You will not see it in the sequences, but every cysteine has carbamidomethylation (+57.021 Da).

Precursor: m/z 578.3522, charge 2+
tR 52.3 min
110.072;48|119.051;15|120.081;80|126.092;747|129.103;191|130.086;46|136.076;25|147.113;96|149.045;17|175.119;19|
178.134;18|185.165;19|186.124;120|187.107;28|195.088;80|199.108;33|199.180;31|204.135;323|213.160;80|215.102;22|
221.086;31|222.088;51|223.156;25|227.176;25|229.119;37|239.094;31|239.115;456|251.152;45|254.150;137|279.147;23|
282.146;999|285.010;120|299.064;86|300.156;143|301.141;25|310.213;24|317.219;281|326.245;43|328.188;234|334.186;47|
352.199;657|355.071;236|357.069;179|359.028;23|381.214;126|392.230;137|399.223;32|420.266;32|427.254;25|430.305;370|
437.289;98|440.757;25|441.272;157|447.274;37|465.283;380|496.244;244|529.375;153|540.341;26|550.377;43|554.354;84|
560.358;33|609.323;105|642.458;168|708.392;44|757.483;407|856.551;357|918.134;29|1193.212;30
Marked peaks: b(2)-H2O = 282.146, y(7) = 757.483, y(4) = 430.305, y(8) = 856.551, y(2) = 204.135, y(3) = 317.219, b(4)-H2O = 496.244, int VDL = 328.188, y(1)-H2O = 129.103, y(6) = 642.458, int DLVL = 441.272, y(5) = 529.375, b(2) = 300.156, b(3)-H2O = 381.214, y(2)-H2O = 186.124, b(5)-H2O = 609.323, y(1) = 147.113, int LV = 213.160, y(1)-NH3 = 130.086, b(6)-H2O = 708.392, int LVL = 326.245, int DL = 229.119, b(3) = 399.223, y(8)-NH3^2 = 420.266, int LL-CO = 199.180, y(2)-NH3 = 187.107, int LL = 227.176, int VDLV = 427.254, int VD = 215.102, int LV-CO = 185.165
Proposed peptides:
#1 (ac)-EKVDLVLLGK (about even, 60%)
#2 EK(ac)VDLVLLGK (less likely, 35%)
Organism: Homo sapiens

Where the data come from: Derived from Homo sapiens. The peptides come from proteins digested with trypsin. MS2 fragmentation method: HCD.